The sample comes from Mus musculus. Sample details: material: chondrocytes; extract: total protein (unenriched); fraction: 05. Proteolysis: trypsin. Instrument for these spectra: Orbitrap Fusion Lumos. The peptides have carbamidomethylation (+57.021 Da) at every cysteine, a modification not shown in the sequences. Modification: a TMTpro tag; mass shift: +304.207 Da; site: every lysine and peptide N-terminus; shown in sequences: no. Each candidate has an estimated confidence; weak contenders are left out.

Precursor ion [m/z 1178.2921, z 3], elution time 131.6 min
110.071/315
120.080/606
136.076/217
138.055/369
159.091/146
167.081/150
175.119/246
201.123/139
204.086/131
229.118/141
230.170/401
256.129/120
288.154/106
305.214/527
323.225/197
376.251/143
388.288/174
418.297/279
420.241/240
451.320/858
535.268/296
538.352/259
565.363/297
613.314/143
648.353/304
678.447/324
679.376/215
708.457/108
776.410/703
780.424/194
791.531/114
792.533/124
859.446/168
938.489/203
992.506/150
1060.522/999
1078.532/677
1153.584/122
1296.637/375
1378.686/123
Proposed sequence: DDLQTNSFAVLLTQGLESNDFEILNK, 90%
Error: -1.4 ppm
Backbone bonds with an ion: 10 of 25
Residues whose order the peaks leave open: T5-S7, F8-A9, V10-E22
Assigned peaks:
110.071/315 unassigned
120.080/606 imm(F)
136.076/217 unassigned
138.055/369 unassigned
159.091/146 unassigned
167.081/150 unassigned
175.119/246 unassigned
201.123/139 internal DL-CO
204.086/131 unassigned
229.118/141 internal DL
230.170/401 unassigned
256.129/120 unassigned
288.154/106 unassigned
305.214/527 cleaved tag
323.225/197 unassigned
376.251/143 unassigned
388.288/174 unassigned
418.297/279 unassigned
420.241/240 b1
451.320/858 y1
535.268/296 b2
538.352/259 unassigned
565.363/297 y2
613.314/143 unassigned
648.353/304 b3
678.447/324 y3
679.376/215 unassigned
708.457/108 unassigned
776.410/703 b4
780.424/194 unassigned
791.531/114 y4
792.533/124 unassigned
859.446/168 b5-H2O
938.489/203 unassigned
992.506/150 unassigned
1060.522/999 b7-H2O
1078.532/677 b7
1153.584/122 unassigned
1296.637/375 b9
1378.686/123 b10-NH3